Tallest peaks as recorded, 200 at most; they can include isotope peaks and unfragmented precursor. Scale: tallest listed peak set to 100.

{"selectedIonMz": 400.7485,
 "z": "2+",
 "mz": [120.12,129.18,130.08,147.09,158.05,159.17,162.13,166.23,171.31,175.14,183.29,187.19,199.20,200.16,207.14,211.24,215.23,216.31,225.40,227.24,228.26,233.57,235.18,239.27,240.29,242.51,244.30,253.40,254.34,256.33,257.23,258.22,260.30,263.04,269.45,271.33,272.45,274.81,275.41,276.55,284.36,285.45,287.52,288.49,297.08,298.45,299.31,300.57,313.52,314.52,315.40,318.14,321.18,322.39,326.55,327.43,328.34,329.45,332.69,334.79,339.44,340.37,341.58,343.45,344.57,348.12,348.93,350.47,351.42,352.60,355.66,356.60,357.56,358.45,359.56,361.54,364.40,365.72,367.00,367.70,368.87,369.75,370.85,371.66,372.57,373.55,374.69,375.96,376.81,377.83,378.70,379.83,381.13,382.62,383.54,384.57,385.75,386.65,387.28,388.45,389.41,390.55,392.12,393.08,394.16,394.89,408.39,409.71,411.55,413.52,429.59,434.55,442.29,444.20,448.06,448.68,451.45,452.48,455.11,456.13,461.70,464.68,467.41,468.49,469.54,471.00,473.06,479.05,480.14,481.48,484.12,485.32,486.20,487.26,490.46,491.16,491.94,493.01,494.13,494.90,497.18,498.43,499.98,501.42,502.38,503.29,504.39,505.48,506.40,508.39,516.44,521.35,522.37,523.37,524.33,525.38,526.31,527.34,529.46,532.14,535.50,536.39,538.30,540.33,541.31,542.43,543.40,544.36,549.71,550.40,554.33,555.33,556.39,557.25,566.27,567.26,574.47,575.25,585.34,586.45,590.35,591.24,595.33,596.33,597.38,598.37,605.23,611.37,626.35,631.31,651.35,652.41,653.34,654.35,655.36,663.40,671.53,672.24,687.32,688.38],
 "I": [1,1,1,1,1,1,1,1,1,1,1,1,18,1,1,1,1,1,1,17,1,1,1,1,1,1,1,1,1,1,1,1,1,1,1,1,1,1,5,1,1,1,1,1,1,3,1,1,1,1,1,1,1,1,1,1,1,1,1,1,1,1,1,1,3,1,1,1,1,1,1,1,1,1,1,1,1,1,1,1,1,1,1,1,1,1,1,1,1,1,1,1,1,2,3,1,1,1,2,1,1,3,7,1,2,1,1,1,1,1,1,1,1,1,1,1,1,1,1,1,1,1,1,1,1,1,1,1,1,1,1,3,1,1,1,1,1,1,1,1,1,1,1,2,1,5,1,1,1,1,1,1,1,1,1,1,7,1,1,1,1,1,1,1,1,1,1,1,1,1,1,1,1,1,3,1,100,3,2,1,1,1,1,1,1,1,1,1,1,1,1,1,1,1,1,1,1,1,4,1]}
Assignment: LIALDQK
Confidence in the match: 0.50
Lower-ranked matches: LLALDQK 0.50
The I/L forms fit the peaks equally well.
Peaks accounted for, taking the likeliest candidate: 275.41 (y2), 503.29 (y4), 574.47 (y5), 687.32 (y6), 344.57 (y6^2), 227.24 (b2), 298.45 (b3), 526.31 (b5), 485.32 (y4-H2O), 199.20 (a2), 383.54 (a4), 486.20 (y4-H2O iso1), 504.39 (y4 iso1), 527.34 (b5 iso1), 688.38 (y6 iso1)

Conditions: Sample species: Bemisia tabaci. Recorded for this sample: material: whole adult insects; medium: cotton seedlings. Digestion of the proteins employed trypsin. Spectrometer: LTQ Orbitrap Velos. MS2 resolution: low (0.5 m/z tolerance).